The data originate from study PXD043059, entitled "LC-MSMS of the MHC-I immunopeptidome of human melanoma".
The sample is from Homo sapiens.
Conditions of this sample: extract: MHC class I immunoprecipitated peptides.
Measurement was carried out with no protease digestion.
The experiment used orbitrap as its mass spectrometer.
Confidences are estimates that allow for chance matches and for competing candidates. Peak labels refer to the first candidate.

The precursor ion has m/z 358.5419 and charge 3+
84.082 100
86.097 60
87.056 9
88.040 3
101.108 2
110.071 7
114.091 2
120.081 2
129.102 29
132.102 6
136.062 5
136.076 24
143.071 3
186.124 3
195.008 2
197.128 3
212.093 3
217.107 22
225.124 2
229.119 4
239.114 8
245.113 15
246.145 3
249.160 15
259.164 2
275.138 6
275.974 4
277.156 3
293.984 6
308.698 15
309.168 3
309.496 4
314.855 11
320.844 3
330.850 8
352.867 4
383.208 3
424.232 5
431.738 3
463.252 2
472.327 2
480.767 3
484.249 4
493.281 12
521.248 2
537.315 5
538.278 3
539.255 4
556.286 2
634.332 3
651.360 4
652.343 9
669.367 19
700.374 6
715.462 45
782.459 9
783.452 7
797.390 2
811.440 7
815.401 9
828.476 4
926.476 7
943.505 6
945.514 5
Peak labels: 132.102 y1 +L | 246.145 y2 +N | 383.208 y3 +H | 484.249 y4 +T | 669.367 y6 +GK | 782.459 y7 +L | 945.514 y8 +Y | 828.476 b7 | 114.091 y1-H2O | 229.119 y2-NH3 | 651.360 y6-H2O | 652.343 y6-NH3 | 275.138 b2-NH3 | 811.440 b7-NH3 | 463.252 b8-NH3 2+ | 101.108 a1 | 352.867 precursor-NH3 3+ | 424.232 int GKTH | 84.082 K-NH3 immonium | 86.097 L/I immonium | 87.056 N immonium | 110.071 H immonium | 136.076 Y immonium
Peptide: KYLGKTHNL
Confidence in the match: confident
Runners-up: none close
Modifications: none
Chemical formula: C49H80N14O13
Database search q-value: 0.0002
Protein: Transformation/transcription domain-associated protein (TRRAP, Q9Y4A5)
Position in protein: 2694-2702
Species: Homo sapiens
Order not fixed by the main ion series: G4-K5